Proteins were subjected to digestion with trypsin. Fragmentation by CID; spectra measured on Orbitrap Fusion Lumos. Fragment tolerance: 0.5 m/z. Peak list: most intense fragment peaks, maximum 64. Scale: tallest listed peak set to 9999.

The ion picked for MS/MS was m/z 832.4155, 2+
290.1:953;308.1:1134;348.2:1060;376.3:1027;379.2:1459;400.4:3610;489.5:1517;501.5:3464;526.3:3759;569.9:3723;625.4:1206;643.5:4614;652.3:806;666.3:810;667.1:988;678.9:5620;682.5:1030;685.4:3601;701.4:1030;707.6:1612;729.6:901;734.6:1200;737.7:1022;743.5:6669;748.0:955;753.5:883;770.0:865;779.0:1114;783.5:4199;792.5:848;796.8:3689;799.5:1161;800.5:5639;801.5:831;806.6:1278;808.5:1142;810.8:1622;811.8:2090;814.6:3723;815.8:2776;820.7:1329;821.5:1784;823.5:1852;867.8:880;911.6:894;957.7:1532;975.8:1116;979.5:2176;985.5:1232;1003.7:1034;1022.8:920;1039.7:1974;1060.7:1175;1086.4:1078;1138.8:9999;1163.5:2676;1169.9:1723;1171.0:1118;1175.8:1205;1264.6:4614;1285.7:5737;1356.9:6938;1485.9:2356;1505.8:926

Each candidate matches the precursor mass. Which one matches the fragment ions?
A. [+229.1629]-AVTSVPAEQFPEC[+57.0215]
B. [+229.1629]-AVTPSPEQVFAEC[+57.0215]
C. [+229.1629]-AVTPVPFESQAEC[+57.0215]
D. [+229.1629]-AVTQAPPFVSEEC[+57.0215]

Candidate B, [+229.1629]-AVTPSPEQVFAEC[+57.0215]. Matched b and y ions: 7 for A, 17 for B, 9 for C and 9 for D.

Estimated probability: 0.99
Ion assignments:
m/z 308.1: y(2)
m/z 379.2: y(3)
m/z 526.3: y(4)
m/z 625.4: y(5)
m/z 753.5: y(6)
m/z 979.5: y(8)
m/z 1163.5: y(10)
m/z 1264.6: y(11)
m/z 400.4: b(2)
m/z 501.5: b(3)
m/z 685.4: b(5)
m/z 911.6: b(7)
m/z 1039.7: b(8)
m/z 1138.8: b(9)
m/z 1285.7: b(10)
m/z 1356.9: b(11)
m/z 1485.9: b(12)
m/z 290.1: y(2)-H2O
m/z 823.5: prec-H2O 2+